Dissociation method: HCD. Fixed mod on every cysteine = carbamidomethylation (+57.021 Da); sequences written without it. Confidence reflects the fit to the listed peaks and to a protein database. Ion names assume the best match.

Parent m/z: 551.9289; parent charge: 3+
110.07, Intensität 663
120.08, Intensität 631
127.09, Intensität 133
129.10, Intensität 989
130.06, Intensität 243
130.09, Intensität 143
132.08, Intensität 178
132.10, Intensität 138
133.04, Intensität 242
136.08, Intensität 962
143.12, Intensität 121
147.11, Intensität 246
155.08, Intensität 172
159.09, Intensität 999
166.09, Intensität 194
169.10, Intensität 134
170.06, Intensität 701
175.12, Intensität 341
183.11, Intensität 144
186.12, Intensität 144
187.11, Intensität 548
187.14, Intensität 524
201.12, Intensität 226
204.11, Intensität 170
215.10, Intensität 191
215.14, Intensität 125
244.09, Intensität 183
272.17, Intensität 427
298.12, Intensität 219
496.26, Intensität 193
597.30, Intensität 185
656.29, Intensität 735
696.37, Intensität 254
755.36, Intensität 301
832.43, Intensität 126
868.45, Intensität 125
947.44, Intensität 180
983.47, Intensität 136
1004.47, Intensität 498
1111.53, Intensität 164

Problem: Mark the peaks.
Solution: 175.12 y1 +R, 272.17 y2 +P, 496.26 y4 +SH, 656.29 y5 +C, 755.36 y6 +V, 868.45 y7 +L, 983.47 y8 +D, 1111.53 y10 +GA, 597.30 y11-NH3²⁺, 298.12 b2-NH3, 244.09 internal GAD, 110.07 Imm-H, 133.04 Imm-C(cam), 159.09 Imm-W

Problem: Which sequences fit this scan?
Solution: WQEVGADLVCSHPR
Confidence: good, 90%
Could also be: none

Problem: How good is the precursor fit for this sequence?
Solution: Using the theoretical m/z of 551.9316, one obtains an error of -4.9 ppm.